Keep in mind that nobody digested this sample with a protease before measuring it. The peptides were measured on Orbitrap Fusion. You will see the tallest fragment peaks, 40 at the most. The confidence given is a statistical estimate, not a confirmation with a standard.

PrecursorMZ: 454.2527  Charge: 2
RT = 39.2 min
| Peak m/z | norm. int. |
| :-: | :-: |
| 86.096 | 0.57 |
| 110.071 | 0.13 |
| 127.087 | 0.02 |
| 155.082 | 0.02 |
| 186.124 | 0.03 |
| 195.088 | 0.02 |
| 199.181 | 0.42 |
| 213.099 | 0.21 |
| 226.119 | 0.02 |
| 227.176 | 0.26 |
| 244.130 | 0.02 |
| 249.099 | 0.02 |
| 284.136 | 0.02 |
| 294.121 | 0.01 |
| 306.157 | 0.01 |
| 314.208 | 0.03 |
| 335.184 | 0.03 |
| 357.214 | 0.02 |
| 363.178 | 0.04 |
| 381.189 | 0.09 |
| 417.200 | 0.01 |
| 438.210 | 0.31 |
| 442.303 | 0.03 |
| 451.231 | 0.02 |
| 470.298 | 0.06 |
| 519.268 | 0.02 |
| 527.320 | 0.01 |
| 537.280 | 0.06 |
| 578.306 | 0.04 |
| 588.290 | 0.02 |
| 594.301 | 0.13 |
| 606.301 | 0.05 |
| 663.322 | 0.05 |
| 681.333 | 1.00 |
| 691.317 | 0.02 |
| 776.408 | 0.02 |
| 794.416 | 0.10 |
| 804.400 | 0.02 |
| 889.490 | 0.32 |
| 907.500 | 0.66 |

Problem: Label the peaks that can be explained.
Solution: [(213.099, "y2"), (284.136, "y3"), (381.189, "y4"), (438.210, "y5"), (537.280, "y6"), (594.301, "y7"), (681.333, "y8"), (794.416, "y9"), (227.176, "b2"), (314.208, "b3"), (470.298, "b5"), (527.320, "b6"), (195.088, "y2-H2O"), (363.178, "y4-H2O"), (663.322, "y8-H2O"), (776.408, "y9-H2O"), (199.181, "a2"), (442.303, "a5"), (907.500, "precursor"), (127.087, "int(GP-CO)"), (155.082, "int(GP)"), (226.119, "int(GPA)"), (244.130, "int(SGV)"), (306.157, "int(PAH)"), (357.214, "int(LSGV)"), (86.096, "imm L/I"), (110.071, "imm H")]

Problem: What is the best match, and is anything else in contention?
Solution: LLSGVGPAHG, high

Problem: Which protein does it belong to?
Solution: BOS complex subunit NOMO1 (NOMO1, Q15155), residues 22 to 31 (not unique: other genes encoding it, 2).

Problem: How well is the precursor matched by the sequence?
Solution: Expected m/z 454.2534; deviation -1.6 ppm.